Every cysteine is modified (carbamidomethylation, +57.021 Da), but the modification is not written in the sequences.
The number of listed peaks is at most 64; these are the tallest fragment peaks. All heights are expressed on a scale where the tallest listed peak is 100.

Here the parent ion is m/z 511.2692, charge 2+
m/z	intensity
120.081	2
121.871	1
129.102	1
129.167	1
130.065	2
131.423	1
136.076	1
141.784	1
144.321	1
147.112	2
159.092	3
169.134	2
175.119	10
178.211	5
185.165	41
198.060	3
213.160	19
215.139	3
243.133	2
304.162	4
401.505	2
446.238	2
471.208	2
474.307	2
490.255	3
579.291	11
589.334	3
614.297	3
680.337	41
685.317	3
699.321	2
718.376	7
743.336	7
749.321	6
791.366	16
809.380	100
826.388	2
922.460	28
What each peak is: imm F 120.08, y1 175.12, a2 185.17, b2 213.16, int LE-CO 215.14, int LE 243.13, y2 304.16, y4 579.29, y5 680.34, b6 718.38, y6-H2O 791.37, y6 809.38, y7 922.46
First choice: VLETFQER [secure, 99%]
Formula: C45H72N12O15
Monoisotopic mass: 1020.5240 Da
Measured neutral mass: 1020.524 Da

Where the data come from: Organisms in this study: Spodoptera frugiperda and Trichoplusia ni. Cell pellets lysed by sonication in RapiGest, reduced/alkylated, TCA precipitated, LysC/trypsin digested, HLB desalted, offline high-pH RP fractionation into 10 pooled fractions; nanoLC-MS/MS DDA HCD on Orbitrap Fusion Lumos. Sample details: strain: High Five; material: cells; extract: tryptic peptides, high pH reversed-phase prefractionated; method: MaxQuant Andromeda peak list, HCD FTMS. Digest: trypsin. Multiply charged fragments may be listed at their singly charged m/z, since the data were charge-deconvoluted.